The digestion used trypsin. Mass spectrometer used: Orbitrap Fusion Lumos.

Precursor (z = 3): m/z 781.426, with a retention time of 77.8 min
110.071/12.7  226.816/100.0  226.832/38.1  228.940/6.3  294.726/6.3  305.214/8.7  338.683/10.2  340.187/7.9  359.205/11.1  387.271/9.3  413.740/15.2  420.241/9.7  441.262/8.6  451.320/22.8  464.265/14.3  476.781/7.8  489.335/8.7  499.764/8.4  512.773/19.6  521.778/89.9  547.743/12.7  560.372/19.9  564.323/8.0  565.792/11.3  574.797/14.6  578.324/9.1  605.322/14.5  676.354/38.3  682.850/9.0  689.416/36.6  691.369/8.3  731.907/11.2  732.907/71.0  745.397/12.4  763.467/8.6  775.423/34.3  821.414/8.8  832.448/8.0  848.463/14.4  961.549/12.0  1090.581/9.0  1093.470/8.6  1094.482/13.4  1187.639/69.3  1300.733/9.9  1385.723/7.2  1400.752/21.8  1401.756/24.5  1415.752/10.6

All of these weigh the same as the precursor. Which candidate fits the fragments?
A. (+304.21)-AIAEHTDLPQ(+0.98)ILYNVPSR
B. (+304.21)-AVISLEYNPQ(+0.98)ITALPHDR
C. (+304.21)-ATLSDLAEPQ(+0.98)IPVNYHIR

Option A: (+304.21)-AIAEHTDLPQ(+0.98)ILYNVPSR.

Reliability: 99%
Peak labels: {"y3": 359.21, "y7": 848.46, "y8": 961.55, "y9": 1090.58, "y10": 1187.64, "y11": 1300.73, "y12": 1415.75, "b2": 489.34, "b3": 560.37, "b4": 689.42, "b5++": 413.74, "b6++": 464.27, "b7++": 521.78, "b8++": 578.32, "b10++": 691.37, "b7-H2O++": 512.77, "b10-NH3++": 682.85, "prec-H2O+++": 775.42, "LPQ(+0.98) internal": 340.19, "imm H": 110.07, "whole tag": 305.21}